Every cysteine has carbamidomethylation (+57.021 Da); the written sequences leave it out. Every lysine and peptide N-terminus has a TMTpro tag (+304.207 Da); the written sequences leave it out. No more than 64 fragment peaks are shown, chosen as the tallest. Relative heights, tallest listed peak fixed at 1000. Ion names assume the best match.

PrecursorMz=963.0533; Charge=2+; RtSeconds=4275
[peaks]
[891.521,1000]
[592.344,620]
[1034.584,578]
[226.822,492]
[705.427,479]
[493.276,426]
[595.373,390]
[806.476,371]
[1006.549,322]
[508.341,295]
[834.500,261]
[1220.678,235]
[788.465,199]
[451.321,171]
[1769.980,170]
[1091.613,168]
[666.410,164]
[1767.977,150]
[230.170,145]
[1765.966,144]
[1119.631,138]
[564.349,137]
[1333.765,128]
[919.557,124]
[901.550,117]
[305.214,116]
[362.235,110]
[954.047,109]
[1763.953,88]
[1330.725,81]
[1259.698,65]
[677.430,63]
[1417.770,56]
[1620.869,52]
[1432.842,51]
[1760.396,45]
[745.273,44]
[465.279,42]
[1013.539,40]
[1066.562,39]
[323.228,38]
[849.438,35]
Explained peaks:
ion	m/z
y1	451.321
y2	508.341
y3	595.373
y4	666.410
y6	834.500
y7	891.521
y8	1006.549
y9	1119.631
y10	1220.678
y11	1333.765
y12	1432.842
b1	362.235
b2	493.276
b3	592.344
b4	705.427
b5	806.476
b6	919.557
b7	1034.584
b8	1091.613
b10	1259.698
b11	1330.725
b12	1417.770
b5-H2O	788.465
b6-H2O	901.550
a2	465.279
a3	564.349
a4	677.430
p-H2O^2+	954.047
tag ion	305.214
Peptide call: GMVITIDGPAASGK (near certain)
Chemical formula: C72[13C]14H147N17[15N]4O25S; Precursor mass error: -1.5 ppm; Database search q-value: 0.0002; Protein's organism: Bdellovibrio bacteriovorus; Measured neutral mass: 1924.092 Da; Residues the ladder does not order: P9-A10

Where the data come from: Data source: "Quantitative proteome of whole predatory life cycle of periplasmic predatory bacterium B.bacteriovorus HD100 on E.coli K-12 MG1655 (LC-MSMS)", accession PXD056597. Taxon: Bdellovibrio bacteriovorus HD100. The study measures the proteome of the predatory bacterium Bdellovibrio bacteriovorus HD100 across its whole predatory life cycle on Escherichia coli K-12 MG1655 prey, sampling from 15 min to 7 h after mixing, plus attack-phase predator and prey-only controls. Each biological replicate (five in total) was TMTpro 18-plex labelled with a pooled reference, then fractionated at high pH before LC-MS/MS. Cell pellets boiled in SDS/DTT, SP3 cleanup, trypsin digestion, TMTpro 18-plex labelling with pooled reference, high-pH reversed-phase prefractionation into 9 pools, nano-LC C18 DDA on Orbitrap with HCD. The sample: strain: HD100 and K-12 MG1655; material: cell pellet; genotype: wild type; medium: Ca/HEPES buffer. Protein digestion was performed with trypsin. Note that the instrument was Orbitrap Fusion Lumos.